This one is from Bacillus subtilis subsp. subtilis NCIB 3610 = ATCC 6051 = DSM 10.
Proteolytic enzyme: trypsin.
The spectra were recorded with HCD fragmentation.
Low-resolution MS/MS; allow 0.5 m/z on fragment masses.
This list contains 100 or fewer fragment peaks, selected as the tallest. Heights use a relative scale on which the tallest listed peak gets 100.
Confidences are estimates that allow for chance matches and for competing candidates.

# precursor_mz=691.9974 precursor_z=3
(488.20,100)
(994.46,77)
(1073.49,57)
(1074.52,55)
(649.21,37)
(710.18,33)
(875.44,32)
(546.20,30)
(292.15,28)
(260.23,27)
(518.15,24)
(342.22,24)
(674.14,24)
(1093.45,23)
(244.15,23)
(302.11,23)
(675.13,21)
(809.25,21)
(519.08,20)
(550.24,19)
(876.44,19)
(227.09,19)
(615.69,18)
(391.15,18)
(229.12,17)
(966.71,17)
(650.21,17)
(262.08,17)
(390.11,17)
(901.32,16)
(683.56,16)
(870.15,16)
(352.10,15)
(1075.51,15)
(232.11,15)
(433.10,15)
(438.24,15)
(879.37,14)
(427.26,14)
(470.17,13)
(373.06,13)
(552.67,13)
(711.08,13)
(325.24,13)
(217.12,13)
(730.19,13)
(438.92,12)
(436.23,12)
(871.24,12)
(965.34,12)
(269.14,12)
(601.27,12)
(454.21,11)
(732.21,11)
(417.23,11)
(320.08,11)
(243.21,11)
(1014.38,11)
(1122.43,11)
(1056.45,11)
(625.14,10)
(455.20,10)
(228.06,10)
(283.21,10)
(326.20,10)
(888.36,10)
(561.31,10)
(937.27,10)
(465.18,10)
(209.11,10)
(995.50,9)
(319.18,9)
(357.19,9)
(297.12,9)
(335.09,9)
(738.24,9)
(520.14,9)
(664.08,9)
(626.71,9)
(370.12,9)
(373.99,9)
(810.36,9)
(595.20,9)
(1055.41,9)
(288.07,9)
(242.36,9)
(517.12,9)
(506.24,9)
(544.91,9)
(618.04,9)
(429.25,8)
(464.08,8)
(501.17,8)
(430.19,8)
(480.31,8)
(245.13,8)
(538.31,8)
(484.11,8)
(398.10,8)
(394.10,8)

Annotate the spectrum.
649.21	y5
875.44	y7
1073.49	y9
730.19	b7
888.36	b9
319.18	a3
501.17	b10 2+ or b5-H2O
650.21	y5 iso1
876.44	y7 iso1

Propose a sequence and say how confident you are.
AQM(+15.99)GDPNASIPTPEPVFMR
Confidence: 0.99